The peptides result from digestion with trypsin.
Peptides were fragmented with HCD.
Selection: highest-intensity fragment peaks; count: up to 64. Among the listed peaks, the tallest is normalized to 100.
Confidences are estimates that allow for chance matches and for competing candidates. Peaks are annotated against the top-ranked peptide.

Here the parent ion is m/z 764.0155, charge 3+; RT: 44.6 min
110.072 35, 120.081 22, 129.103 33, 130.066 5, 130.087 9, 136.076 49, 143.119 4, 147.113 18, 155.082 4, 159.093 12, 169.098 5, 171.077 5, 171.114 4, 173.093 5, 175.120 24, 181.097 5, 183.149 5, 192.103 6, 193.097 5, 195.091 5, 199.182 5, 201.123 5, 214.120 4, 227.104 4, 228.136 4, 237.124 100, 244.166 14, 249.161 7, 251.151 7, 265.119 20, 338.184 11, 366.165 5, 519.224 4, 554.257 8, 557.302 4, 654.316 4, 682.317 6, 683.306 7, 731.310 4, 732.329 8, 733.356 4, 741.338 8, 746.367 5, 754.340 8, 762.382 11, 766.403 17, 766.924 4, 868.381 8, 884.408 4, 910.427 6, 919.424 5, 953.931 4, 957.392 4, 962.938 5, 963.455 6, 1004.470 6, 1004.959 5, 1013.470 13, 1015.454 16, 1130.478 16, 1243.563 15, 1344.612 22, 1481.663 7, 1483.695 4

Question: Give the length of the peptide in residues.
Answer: Its length is 20 residues.

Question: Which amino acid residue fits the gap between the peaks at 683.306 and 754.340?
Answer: The observed gap, 71.034, agrees with the residue mass of alanine (A), 71.037.

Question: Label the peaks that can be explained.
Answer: 175.120: y1, 338.184: y2, 554.257: y4, 683.306: y5, 754.340: y6, 868.381: y7, 1015.454: y8, 1130.478: y9, 1243.563: y10, 1344.612: y11, 1481.663: y12, 741.338: y12^2, 919.424: y16^2, 962.938: y17^2, 1013.470: y18^2, 265.119: b2, 366.165: b3, 732.329: y12-18^2, 910.427: y16-18^2, 953.931: y17-18^2, 1004.959: y18-17^2, 237.124: a2, 251.151: LH internal, 110.072: immonium H, 120.081: immonium F, 136.076: immonium Y

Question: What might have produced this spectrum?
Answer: TYTSAGDLHTLDFNAESEYR 99%

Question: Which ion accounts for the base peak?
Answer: The ion a2 accounts for m/z 237.124: the first 2 residues (TY), charge 1+, minus CO.